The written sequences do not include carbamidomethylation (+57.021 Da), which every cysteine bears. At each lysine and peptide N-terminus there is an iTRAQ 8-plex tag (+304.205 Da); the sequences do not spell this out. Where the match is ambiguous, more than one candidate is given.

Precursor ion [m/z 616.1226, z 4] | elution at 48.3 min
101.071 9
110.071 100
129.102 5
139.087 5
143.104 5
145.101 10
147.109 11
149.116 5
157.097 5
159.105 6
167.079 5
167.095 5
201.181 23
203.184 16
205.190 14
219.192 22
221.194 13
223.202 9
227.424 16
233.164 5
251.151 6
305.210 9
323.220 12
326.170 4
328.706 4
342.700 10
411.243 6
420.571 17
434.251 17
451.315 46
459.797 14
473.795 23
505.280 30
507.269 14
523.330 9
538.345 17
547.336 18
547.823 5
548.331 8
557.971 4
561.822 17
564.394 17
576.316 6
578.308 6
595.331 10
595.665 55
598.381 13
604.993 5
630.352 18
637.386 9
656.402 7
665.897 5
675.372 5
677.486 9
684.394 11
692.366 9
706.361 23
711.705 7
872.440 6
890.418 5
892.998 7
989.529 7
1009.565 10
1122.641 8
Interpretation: ELHPLDLHVAQNIILK (confidence 0.99)
Bonds covered: 10 of 15 | Neutral mass: 2460.461 Da | Residues the ladder does not order: P4-D6, V9-N12
Fragment assignments:
101.071 9 imm(Q)
110.071 100 imm(H)
129.102 5 unknown
139.087 5 unknown
143.104 5 unknown
145.101 10 unknown
147.109 11 unknown
149.116 5 unknown
157.097 5 unknown
159.105 6 unknown
167.079 5 unknown
167.095 5 unknown
201.181 23 unknown
203.184 16 unknown
205.190 14 unknown
219.192 22 unknown
221.194 13 unknown
223.202 9 unknown
227.424 16 unknown
233.164 5 unknown
251.151 6 unknown
305.210 9 whole tag
323.220 12 unknown
326.170 4 internal PLD
328.706 4 unknown
342.700 10 b3^2+
411.243 6 unknown
420.571 17 b8^3+
434.251 17 b1
451.315 46 y1
459.797 14 unknown
473.795 23 unknown
505.280 30 b6^2+
507.269 14 unknown
523.330 9 unknown
538.345 17 unknown
547.336 18 b2
547.823 5 unknown
548.331 8 unknown
557.971 4 b12^3+
561.822 17 b7^2+
564.394 17 y2
576.316 6 unknown
578.308 6 unknown
595.331 10 unknown
595.665 55 b13^3+
598.381 13 unknown
604.993 5 unknown
630.352 18 b8^2+
637.386 9 unknown
656.402 7 a3
665.897 5 unknown
675.372 5 unknown
677.486 9 y3
684.394 11 b3
692.366 9 unknown
706.361 23 unknown
711.705 7 unknown
872.440 6 unknown
890.418 5 unknown
892.998 7 b13^2+
989.529 7 unknown
1009.565 10 b6
1122.641 8 b7

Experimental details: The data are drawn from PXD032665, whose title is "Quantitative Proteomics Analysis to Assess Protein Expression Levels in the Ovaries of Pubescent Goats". The material is from Capra hircus. Experimental condition: strain: Anhui white goat; material: ovary; itraq mix: prepubertal and pubertal ovaries. Enzyme used for proteolysis: trypsin. Recorded on Q Exactive HF.